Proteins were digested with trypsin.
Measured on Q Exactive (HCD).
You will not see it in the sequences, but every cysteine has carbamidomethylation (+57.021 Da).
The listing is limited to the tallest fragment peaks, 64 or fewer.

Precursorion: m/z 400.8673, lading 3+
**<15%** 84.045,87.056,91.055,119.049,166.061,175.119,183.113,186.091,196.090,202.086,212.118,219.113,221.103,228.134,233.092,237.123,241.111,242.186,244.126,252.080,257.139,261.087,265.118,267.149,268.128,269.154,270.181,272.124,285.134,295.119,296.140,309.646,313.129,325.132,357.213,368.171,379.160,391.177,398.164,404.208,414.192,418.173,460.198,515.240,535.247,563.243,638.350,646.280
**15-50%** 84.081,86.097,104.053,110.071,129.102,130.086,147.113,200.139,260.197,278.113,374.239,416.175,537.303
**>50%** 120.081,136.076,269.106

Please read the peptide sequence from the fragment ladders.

Precursor neutral mass is 1199.580 Da (m/z 400.8673, charge state 3+).

The y ions, taken from the C-terminus, build up from water plus a proton (19.018):
y1 147.113: +128.095 = K
y2 260.197: +113.084 = L/I
y3 374.239: +114.042 = N
y4 537.303: +163.064 = Y
y5 638.350: +101.047 = T
Beyond the last y ion, up to the whole peptide (MH+): 562.24 = an unread stretch

Here is the b series, read from the N-terminus and starting from a proton (1.007):
b2 269.106: +268.099 = a gap, perhaps H + M
b3 416.175: +147.069 = F
b4 563.243: +147.068 = F

From these steps alone: (268.099 Da)FFTYNLK. Mass does not tell L from I, so L stands for either.

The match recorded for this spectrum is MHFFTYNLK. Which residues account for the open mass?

268.099: MH, 268.099 by calculation
The whole peptide comes to 1199.580 Da, against 1199.580 measured.

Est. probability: 0.99
Identified fragments: 147.113 is y1 | 260.197 is y2 | 374.239 is y3 | 537.303 is y4 | 269.154 is y4²⁺ | 638.350 is y5 | 269.106 is b2 | 416.175 is b3 | 563.243 is b4 | 129.102 is y1-H2O | 130.086 is y1-NH3 | 242.186 is y2-H2O | 357.213 is y3-NH3 | 398.164 is b3-H2O | 646.280 is b5-H2O | 241.111 is a2 | 535.247 is a4 | 200.139 is int. NL-CO | 228.134 is int. NL | 237.123 is int. TY-CO | 257.139 is int. HF-CO | 265.118 is int. TY | 278.113 is int. YN | 285.134 is int. HF | 379.160 is int. TYN | 84.081 is imm(K-NH3) | 86.097 is imm(L/I) | 87.056 is imm(N) | 104.053 is imm(M) | 110.071 is imm(H) | 120.081 is imm(F) | 136.076 is imm(Y)